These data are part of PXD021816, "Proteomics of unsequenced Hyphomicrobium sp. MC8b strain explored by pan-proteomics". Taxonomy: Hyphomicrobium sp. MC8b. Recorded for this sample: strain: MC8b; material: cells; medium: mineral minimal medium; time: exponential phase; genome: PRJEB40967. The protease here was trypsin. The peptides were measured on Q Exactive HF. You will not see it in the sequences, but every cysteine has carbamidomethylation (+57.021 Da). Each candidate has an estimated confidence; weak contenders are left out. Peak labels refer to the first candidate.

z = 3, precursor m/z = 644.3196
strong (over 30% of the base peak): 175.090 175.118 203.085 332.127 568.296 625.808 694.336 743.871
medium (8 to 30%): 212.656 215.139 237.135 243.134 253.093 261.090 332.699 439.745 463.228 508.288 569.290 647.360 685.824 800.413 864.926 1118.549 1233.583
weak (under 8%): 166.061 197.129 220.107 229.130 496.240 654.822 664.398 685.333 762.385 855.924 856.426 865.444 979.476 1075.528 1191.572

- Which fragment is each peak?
  175.118  y1
508.288  y4
332.699  y5(2+)
439.745  y7(2+)
568.296  y10(2+)
625.808  y11(2+)
694.336  y12(2+)
743.871  y13(2+)
800.413  y14(2+)
203.085  b2
332.127  b3
229.130  y2-17
647.360  y5-17
762.385  y6-17
1118.549  y10-17
1233.583  y11-17
685.333  y12-18(2+)
685.824  y12-17(2+)
855.924  y15-18(2+)
856.426  y15-17(2+)
175.090  a2
215.139  internal EI-28
237.135  internal VH
243.134  internal EI
253.093  internal HD
261.090  internal ME

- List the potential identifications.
  AMEIVHDGAEVDRYVAR [0.99]